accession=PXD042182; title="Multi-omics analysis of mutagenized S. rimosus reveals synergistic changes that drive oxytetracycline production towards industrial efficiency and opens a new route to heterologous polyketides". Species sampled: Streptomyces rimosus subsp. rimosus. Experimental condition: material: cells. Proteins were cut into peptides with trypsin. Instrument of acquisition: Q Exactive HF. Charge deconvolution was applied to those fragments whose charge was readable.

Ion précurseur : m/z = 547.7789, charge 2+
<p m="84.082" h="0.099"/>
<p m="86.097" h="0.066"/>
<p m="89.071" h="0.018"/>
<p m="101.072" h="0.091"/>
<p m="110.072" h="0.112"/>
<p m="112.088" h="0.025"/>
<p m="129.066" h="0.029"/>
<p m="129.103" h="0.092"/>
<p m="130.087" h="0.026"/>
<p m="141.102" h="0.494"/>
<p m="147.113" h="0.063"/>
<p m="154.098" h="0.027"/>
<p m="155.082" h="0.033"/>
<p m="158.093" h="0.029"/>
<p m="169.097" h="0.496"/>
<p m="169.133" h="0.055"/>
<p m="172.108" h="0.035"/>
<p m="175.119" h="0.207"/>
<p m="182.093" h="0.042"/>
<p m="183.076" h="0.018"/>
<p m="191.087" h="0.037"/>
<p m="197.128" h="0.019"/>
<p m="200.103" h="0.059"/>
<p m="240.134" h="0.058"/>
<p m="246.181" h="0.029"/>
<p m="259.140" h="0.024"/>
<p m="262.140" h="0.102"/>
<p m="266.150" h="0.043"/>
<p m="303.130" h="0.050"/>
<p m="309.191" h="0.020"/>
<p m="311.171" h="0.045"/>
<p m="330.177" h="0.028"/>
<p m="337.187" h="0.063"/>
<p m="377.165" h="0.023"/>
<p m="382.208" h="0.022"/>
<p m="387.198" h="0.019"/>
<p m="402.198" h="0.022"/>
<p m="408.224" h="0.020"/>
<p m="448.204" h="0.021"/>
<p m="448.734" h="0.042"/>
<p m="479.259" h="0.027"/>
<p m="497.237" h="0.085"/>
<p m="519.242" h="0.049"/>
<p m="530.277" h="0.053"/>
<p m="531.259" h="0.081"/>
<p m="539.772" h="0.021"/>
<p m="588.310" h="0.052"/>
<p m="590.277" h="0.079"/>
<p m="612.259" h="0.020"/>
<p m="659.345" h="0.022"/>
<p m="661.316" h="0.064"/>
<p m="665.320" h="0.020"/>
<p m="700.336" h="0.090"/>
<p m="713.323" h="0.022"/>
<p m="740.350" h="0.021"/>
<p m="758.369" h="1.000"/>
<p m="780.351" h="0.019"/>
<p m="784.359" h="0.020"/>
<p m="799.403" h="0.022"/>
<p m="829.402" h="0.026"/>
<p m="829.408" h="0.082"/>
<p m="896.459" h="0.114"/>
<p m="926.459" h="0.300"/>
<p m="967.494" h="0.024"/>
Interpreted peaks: imm(K-NH3) at 84.082, y1-H2O at 129.103, y1-NH3 at 130.087, a2 at 141.102, y1 at 147.113, b2 at 169.097, int. APA at 240.134, y2 at 262.140, b3 at 266.150, a4 at 309.191, int. APAA at 311.171, b4 at 337.187, y3 at 377.165, int. PAAAA at 382.208, int. PAPAA at 408.224, y4 at 448.204, int. PAPAAA at 479.259, int. PAAAAD at 497.237, y5 at 519.242, y6 at 590.277, y7 at 661.316, y8 at 758.369, y9 at 829.408, y10 at 926.459
What it could be:
1) PAPAPAAAADDK - 99%
Modifications: none
Calculated monoisotopic mass: 1093.5404 Da
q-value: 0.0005
Taxon: Streptomyces rimosus
Precursor neutral mass: 1093.543 Da